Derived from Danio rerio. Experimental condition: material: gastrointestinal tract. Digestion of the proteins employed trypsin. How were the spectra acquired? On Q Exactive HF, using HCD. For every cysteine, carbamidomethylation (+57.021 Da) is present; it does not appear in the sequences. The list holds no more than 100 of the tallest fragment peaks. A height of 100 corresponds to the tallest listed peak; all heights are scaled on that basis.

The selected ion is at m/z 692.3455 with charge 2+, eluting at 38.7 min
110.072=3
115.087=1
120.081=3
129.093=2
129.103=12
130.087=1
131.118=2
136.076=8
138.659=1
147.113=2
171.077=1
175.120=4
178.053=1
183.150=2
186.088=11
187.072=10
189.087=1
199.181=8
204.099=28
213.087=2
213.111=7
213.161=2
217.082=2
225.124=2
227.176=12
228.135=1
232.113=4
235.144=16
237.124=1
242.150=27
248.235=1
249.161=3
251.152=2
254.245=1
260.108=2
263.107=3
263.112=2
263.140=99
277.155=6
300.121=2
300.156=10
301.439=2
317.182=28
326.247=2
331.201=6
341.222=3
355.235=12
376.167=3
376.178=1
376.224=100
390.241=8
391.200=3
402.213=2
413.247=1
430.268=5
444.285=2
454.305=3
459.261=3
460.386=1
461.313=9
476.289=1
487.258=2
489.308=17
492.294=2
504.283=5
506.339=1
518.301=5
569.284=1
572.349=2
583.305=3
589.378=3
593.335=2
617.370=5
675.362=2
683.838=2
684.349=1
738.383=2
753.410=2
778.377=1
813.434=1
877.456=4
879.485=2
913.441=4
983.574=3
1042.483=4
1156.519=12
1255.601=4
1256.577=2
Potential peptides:
#1 KVNECAVNFFR	90%
PTMs: only the fixed ones | Mass error: -0.0 ppm | Bonds covered: 7 of 10 | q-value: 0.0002 | Precursor neutral mass: 1382.676 Da | Order not fixed by the main ion series: A6-V7, N8-F10
Assigned peaks: 175.120 y1+ | 583.305 y4+ | 753.410 y6+ | 913.441 y7+ | 1042.483 y8+ | 1156.519 y9+ | 1255.601 y10+ | 683.838 precursor-NH3++ | 120.081 imm. F